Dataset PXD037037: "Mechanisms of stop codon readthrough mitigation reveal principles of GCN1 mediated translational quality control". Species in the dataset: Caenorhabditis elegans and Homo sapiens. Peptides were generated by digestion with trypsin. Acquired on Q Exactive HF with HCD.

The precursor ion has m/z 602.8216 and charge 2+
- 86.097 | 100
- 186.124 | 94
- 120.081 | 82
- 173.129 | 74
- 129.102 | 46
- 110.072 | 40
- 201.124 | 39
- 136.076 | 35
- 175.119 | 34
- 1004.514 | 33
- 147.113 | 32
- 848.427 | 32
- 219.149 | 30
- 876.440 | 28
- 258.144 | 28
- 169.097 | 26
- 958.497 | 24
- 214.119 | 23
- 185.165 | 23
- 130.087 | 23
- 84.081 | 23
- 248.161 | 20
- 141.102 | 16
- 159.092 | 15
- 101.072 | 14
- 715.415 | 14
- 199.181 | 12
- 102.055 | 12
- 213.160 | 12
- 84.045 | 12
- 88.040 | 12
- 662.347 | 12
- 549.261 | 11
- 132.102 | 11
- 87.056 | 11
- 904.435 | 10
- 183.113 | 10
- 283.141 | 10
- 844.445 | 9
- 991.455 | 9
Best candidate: TVGVWIETGSR 0.99
Chemical formula: C53H85N15O17
Theoretical neutral mass: 1203.6248 Da
Precursor error: +3.2 ppm
Explained intensity: 37%
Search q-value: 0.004
Order not fixed by the main ion series: T1-V2, E7-S10
Fragment ions: 86.097 immonium L/I, 173.129 a2, 201.124 b2, 175.119 y1, 1004.514 y9, 848.427 y7, 258.144 b3, 159.092 immonium W, 102.055 immonium E, 84.045 immonium E-H2O, 662.347 y6, 549.261 y5, 183.113 b2-H2O